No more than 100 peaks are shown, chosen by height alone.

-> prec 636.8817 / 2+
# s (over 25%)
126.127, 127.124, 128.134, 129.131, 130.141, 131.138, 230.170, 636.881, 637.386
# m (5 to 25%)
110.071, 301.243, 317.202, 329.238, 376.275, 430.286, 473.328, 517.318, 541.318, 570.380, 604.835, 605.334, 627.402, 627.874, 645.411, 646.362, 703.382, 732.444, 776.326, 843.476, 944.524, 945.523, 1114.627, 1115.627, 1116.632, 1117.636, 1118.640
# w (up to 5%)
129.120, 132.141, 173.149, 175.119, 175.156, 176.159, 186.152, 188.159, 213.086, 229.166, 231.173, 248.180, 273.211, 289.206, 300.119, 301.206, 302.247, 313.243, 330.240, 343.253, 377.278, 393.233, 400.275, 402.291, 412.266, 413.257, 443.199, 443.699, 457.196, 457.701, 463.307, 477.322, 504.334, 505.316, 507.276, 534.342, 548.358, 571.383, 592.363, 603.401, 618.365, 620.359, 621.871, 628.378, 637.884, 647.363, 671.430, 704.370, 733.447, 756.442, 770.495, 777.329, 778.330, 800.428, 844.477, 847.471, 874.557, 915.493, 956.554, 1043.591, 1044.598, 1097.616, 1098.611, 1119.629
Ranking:
1) [TMT6plex]-SLSEGPPK[TMT6plex] [high, 99%]
Formula: C51[13C]8H99N11[15N]2O17
Theoretical neutral mass: 1271.7491 Da
Neutral mass: 1271.749 Da
Residues whose order the peaks leave open: none
Labelled peaks: 636.88 = precursor^2 | 637.39 = precursor^2 iso1 | 230.17 = tag ion | 131.14 = tag reporter | 130.14 = tag reporter | 127.12 = tag reporter | 126.13 = tag reporter | 128.13 = tag reporter | 129.13 = tag reporter | 376.28 = y1 | 627.40 = y4 | 317.20 = b1 | 703.38 = b5 | 570.38 = y3 | 646.36 = b4 | 517.32 = b3 | 473.33 = y2 | 430.29 = b2 | 843.48 = y6 | 627.87 = precursor-H2O^2 | 628.38 = precursor-H2O^2 iso1 | 618.37 = a4 | 756.44 = y5 | 231.17 = tag ion iso1 | 402.29 = a2 | 637.88 = precursor^2 iso2 | 289.21 = a1 | 377.28 = y1 iso1 | 800.43 = b6 | 647.36 = b4 iso1 | 844.48 = y6 iso1 | 956.55 = y7 | 571.38 = y3 iso1 | 132.14 = tag reporter iso1

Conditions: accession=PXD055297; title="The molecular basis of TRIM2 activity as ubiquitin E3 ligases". The study's record names Homo sapiens and Mus musculus. The sample: method: TMT isobaric labelling, high pH reversed-phase fractionation, nanoLC-MS/MS DDA; fraction: fraction 11. Proteins were cut into peptides with trypsin. Which fragmentation method? HCD.